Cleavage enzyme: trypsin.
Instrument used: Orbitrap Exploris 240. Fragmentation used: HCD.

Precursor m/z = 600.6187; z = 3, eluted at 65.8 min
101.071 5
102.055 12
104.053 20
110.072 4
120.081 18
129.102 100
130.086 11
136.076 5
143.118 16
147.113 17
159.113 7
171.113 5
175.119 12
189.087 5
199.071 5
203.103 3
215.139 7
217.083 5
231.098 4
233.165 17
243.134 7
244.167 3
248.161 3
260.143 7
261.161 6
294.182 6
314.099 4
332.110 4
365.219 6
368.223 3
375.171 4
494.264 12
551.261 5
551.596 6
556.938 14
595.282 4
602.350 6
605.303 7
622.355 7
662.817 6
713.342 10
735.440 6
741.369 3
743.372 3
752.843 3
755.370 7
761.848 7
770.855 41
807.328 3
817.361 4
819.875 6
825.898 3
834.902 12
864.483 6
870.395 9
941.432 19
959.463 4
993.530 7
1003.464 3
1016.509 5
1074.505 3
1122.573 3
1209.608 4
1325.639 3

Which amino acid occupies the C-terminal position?
It is lysine (K).

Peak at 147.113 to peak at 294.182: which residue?
With a residue mass of 147.068, phenylalanine (F) matches the gap of 147.069.

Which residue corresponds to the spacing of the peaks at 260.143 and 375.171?
The gap equals 115.028 and corresponds to aspartate (D), which has a residue mass of 115.027.

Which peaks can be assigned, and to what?
y1-H2O 129.102, y13++ 770.855, imm M 104.053, imm F 120.081, y1 147.113, y14+++ 556.938, y4 494.264, imm E 102.055, y14++ 834.902, y1-NH3 130.086, y12++ 713.342, y5 622.355, y10++ 605.303, y8 993.530, y13-H2O++ 761.848, b2 260.143, y11++ 662.817, y3 365.219, y6 735.440, y2 294.182, y7 864.483, y10 1209.608, DTD-H2O internal 314.099, b3 375.171, DTD internal 332.110, y9 1122.573, y14-H2O++ 825.898, y6++ 368.223

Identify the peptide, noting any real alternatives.
MKDTDSEEELKEAFK (very strong, 99%)